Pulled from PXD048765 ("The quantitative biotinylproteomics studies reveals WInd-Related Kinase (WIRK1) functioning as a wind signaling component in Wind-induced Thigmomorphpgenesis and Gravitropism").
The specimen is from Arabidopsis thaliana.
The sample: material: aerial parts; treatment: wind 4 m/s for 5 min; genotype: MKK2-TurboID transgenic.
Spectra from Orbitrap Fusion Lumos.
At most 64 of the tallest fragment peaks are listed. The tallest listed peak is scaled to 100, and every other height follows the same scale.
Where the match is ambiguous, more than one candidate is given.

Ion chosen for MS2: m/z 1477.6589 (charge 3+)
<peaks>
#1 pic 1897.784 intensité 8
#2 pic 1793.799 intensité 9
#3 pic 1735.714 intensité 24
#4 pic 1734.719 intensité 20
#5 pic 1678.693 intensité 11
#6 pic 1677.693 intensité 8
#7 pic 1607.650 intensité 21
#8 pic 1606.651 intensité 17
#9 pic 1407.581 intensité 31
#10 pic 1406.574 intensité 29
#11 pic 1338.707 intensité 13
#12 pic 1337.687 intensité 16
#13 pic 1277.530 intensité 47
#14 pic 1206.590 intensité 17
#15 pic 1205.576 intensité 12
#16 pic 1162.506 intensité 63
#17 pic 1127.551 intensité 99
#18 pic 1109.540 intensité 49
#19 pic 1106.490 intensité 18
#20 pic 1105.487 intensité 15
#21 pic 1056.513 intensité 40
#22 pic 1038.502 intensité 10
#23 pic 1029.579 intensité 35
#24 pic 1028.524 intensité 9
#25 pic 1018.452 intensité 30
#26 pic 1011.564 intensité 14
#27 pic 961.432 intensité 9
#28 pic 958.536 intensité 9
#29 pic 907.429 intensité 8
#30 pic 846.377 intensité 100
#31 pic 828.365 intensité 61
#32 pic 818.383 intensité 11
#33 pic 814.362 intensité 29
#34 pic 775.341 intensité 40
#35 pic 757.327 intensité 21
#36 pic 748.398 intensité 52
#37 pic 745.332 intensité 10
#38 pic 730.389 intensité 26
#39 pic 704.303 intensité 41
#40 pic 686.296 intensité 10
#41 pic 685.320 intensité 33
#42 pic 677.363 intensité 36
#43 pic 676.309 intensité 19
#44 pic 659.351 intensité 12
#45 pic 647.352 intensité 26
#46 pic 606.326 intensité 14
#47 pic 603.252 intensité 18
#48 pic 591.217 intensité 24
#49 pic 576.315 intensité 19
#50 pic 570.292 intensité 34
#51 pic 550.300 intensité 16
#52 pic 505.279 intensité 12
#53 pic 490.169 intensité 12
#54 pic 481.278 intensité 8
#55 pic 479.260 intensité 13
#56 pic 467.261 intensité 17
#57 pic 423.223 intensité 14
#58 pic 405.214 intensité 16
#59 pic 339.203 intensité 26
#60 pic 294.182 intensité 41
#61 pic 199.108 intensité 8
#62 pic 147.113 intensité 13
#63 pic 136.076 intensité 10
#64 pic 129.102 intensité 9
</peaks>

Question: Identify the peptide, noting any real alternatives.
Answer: TPS[Phospho]PQLAAPLAPIQQSNSSTYVSDYGAEAEDGSGFEDFEFK (95%)

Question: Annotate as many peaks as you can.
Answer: 129.102 (y1-H2O); 136.076 (imm Y); 147.113 (y1); 199.108 (b2); 294.182 (y2); 339.203 (int(PQL)); 405.214 (y3-H2O); 423.223 (y3); 467.261 (int(PIQQ)); 481.278 (int(PQLAA)); 490.169 (int(PS[Phospho]PQ)); 570.292 (y4); 591.217 (b5); 603.252 (int(PS[Phospho]PQL)); 606.326 (b6-H3PO4); 676.309 (a6); 677.363 (b7-H3PO4); 685.320 (y5); 686.296 (b6-H2O); 704.303 (b6); 748.398 (b8-H3PO4); 757.327 (b7-H2O); 775.341 (b7); 814.362 (y6); 818.383 (a8); 828.365 (b8-H2O); 846.377 (b8); 958.536 (b10-H3PO4); 961.432 (y7); 1018.452 (y8); 1028.524 (a10); 1029.579 (b11-H3PO4); 1038.502 (b10-H2O); 1056.513 (b10); 1105.487 (y9); 1106.490 (y9 M+1); 1109.540 (b11-H2O); 1127.551 (b11); 1162.506 (y10); 1206.590 (b12-H2O); 1277.530 (y11); 1337.687 (b13); 1338.707 (b13 M+1); 1406.574 (y12); 1407.581 (y12 M+1); 1606.651 (y14); 1607.650 (y14 M+1); 1677.693 (y15); 1678.693 (y15 M+1); 1734.719 (y16); 1735.714 (y16 M+1); 1897.784 (y17)

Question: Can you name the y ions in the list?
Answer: y1, y2, y3, y4, y5, y6, y7, y8, y9, y10, y11, y12, y14, y15, y16 and y17.

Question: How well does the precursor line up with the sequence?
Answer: Theoretical m/z = 1477.6549, thus error = +2.7 ppm.